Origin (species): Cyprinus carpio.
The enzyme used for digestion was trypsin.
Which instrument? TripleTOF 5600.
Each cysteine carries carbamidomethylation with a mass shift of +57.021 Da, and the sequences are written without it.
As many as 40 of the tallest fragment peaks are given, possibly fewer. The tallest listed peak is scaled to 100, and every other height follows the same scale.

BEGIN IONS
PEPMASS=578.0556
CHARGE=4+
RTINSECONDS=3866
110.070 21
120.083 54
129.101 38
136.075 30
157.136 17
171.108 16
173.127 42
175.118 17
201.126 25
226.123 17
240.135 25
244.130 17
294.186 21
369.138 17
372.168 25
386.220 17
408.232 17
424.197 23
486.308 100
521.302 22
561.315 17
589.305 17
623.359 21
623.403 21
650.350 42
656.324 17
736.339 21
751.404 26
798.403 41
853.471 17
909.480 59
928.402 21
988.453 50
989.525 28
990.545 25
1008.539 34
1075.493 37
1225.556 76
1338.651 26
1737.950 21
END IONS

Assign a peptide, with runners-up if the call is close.
SISFHPSGDFLLVGTQHPTLR
Probability: 0.99

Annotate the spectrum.
H immonium at 110.070; F immonium at 120.083; a2 at 173.127; y1 at 175.118; b2 at 201.126; int SFH at 372.168; y4 at 486.308; y10^2+ at 561.315; y5 at 623.359; y8 at 909.480; b9 at 928.402; y9-18 at 990.545; y9 at 1008.539; b10 at 1075.493; y16 at 1737.950

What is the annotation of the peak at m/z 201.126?
m/z 201.126 is b2: the first 2 residues (SI), charge 1+.

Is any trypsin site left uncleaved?
No.